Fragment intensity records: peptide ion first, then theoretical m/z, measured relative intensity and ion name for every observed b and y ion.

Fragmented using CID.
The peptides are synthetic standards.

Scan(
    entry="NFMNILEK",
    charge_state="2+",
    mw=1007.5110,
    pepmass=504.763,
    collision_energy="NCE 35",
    mzs=[894.475,862.413,747.407,733.370,620.286,616.366,447.741,393.159,389.239,276.155,262.119],
    intensities=[10,30,1000,40,20,200,130,80,40,50,260],
    ann=["y7","b7","y6","b6","b5","y5","y7^2","b3","y3","y2","b2"]
)

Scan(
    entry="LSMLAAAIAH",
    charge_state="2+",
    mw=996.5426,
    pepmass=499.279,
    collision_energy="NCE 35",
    mzs=[884.466,842.480,797.434,771.443,666.393,658.359,587.322,553.309,516.285,482.272,445.248,442.737,411.235,399.221,340.198,332.164,227.114,201.123,156.077],
    intensities=[70,70,420,90,320,160,170,830,210,1000,300,70,340,330,260,140,80,90,90],
    ann=["y9","b9","y8","b8","y7","b7","b6","y6","b5","y5","b4","y9^2","y4","y8^2","y3","b3","y2","b2","y1"]
)

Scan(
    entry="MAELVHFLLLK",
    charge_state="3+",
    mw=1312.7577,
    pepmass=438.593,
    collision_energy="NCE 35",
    mzs=[770.492,633.433,591.866,556.347,491.826,486.365,385.750,373.281,341.173,332.127,203.085],
    intensities=[20,30,1000,270,40,10,40,10,10,20,40],
    ann=["y6","y5","y10^2","y9^2","y8^2","y4","y6^2","y3","b6^2","b3","b2"]
)

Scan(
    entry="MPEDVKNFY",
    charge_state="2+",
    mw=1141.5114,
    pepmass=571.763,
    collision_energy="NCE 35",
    mzs=[1011.478,961.445,914.425,814.376,785.383,700.333,670.356,506.243,481.226,473.170,457.716,443.193,407.692,358.143,329.150,229.101,182.081],
    intensities=[170,150,130,50,120,60,100,1000,310,120,30,40,20,70,70,30,90],
    ann=["y8","b8","y7","b7","y6","b6","y5","y8^2","b8^2","b4","y7^2","y3","b7^2","b3","y2","b2","y1"]
)

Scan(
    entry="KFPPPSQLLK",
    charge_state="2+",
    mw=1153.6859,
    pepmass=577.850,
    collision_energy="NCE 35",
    mzs=[1026.598,1008.588,895.504,879.530,782.477,685.424,588.372,513.803,470.276,448.255,440.269,391.742,373.281,343.216,276.171],
    intensities=[250,60,30,770,150,30,10,350,20,10,1000,70,30,20,230],
    ann=["y9","b9","b8","y8","y7","y6","y5","y9^2","b4","b8^2","y8^2","y7^2","y3","y6^2","b2"]
)

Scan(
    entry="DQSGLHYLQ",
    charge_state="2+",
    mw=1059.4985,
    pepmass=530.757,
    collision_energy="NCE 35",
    mzs=[914.437,817.420,801.353,730.388,673.367,638.289,560.283,501.230,473.243,457.722,423.224,409.214,388.146,331.125,260.160,244.093],
    intensities=[1000,970,150,410,90,120,190,60,90,110,80,30,20,90,90,400],
    ann=["b8","y7","b7","y6","y5","b6","y4","b5","y8^2","b8^2","y3","y7^2","b4","b3","y2","b2"]
)

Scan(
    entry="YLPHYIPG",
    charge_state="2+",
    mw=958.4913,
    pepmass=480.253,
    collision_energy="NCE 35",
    mzs=[787.414,683.351,586.298,511.266,449.239,442.737,394.211,286.176,277.155,173.092],
    intensities=[1000,160,10,30,10,70,30,10,70,430],
    ann=["b6","y6","y5","b4","y4","b7^2","b6^2","y3","b2","y2"]
)

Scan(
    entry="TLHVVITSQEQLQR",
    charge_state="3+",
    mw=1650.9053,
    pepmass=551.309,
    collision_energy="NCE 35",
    mzs=[1236.658,1108.600,989.501,979.557,888.453,851.499,801.421,775.936,764.466,739.404,719.394,675.375,673.363,663.419,650.865,618.833,601.330,554.803,544.320,495.254,490.282,451.266,444.730,426.253,416.262,401.214,382.737,352.198,337.185,332.213,303.178,272.664,215.139,175.119],
    intensities=[10,30,10,80,120,110,180,20,360,1000,50,730,650,550,120,560,40,20,550,240,500,80,300,230,450,180,120,30,60,20,410,50,30,170],
    ann=["b11","b10","y8","b9","y7","b8","y6","y13^2","b7","b13^2","y12^2","b12^2","y5","b6","y11^2","b11^2","y10^2","b10^2","y4","y8^2","b9^2","b4","y7^2","b8^2","y3","y6^2","b7^2","b3","y5^2","b6^2","y2","y4^2","b2","y1"]
)

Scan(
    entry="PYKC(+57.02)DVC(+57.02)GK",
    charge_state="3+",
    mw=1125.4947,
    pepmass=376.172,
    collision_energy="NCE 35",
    mzs=[738.291,664.276,578.260,549.249,515.228,490.702,463.233,462.191,433.697,389.218,382.176,369.649,364.165,332.642,289.634,275.128,261.123,232.120,204.134,195.113,182.586,147.113],
    intensities=[130,20,70,40,1000,120,440,170,340,20,30,640,820,460,30,50,100,20,60,30,10,30],
    ann=["y6","b5","y5","b4","y8^2","b8^2","y4","b7^2","y7^2","b3","b6^2","y6^2","y3","b5^2","y5^2","b4^2","b2","y4^2","y2","b3^2","y3^2","y1"]
)

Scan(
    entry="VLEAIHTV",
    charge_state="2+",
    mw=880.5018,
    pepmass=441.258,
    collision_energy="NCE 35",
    mzs=[782.441,764.430,669.357,663.382,540.314,526.324,469.277,413.239,391.724,382.719,356.193,342.202,335.182,219.134,213.160],
    intensities=[50,30,1000,30,190,50,90,220,60,70,90,100,20,30,390],
    ann=["y7","b7","y6","b6","y5","b5","y4","b4","y7^2","b7^2","y3","b3","y6^2","y2","b2"]
)